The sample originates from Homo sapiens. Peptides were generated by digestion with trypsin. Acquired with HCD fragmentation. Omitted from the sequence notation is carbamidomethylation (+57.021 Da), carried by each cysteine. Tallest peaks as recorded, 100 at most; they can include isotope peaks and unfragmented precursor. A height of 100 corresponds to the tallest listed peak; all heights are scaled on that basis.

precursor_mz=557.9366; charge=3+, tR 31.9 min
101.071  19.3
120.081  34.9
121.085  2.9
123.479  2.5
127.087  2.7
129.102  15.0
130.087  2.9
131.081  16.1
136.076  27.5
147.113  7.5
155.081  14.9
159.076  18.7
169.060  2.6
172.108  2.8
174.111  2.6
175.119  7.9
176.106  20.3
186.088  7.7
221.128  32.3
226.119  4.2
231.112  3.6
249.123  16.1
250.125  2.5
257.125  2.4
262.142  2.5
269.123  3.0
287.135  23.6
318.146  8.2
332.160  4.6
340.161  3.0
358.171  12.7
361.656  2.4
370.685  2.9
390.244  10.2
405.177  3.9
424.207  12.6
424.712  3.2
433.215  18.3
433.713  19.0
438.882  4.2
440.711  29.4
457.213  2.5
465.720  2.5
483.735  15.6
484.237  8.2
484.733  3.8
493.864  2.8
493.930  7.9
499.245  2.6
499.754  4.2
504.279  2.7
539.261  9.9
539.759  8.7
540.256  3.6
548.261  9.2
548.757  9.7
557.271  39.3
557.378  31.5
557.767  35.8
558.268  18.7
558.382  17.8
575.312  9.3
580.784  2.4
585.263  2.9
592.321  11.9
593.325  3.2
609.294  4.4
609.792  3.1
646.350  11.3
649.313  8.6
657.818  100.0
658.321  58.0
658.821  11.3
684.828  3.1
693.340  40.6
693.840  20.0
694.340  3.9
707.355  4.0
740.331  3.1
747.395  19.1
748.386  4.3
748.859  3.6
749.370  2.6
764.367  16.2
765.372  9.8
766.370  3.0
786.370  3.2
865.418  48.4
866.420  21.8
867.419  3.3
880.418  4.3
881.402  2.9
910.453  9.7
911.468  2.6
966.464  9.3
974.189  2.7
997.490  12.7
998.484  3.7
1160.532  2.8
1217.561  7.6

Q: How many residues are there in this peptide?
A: It contains 16 residues.

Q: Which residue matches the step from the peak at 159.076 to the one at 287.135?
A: The residue mass of glutamine (Q) is 128.059, which matches the gap of 128.059.

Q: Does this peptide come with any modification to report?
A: Yes. To report: deamidation on N15.

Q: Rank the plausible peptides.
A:
#1 TGQAPGYSYTAANKN[+0.9840]K, strong, 90%
#2 TGQAPGYSYTAAN[+0.9840]KNK, very weak, 10%
Same sequence; the site is what is uncertain.

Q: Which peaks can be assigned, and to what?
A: 147.113 y1 +K, 262.142 y2 +N[+0.9840], 504.279 y4 +NK, 575.312 y5 +A, 646.350 y6 +A, 747.395 y7 +T, 910.453 y8 +Y, 997.490 y9 +S, 499.245 y9^2, 580.784 y10^2 +Y, 1217.561 y11 +G, 609.294 y11^2, 657.818 y12^2 +P, 693.340 y13^2 +A, 159.076 b2 +TG, 287.135 b3 +Q, 358.171 b4 +A, 129.102 y1-H2O, 130.087 y1-NH3, 649.313 y12-NH3^2, 684.828 y13-NH3^2, 748.859 y14-NH3^2, 269.123 b3-H2O, 340.161 b4-H2O, 131.081 a2, 127.087 internal PG-CO, 155.081 internal PG, 186.088 internal GQ, 226.119 internal APG, 257.125 internal GQA, 318.146 internal PGY, 405.177 internal PGYS, 101.071 immonium Q, 136.076 immonium Y, 609.792 y11^2 13C, 658.321 y12^2 13C, 658.821 y12^2 13C2, 693.840 y13^2 13C, 694.340 y13^2 13C2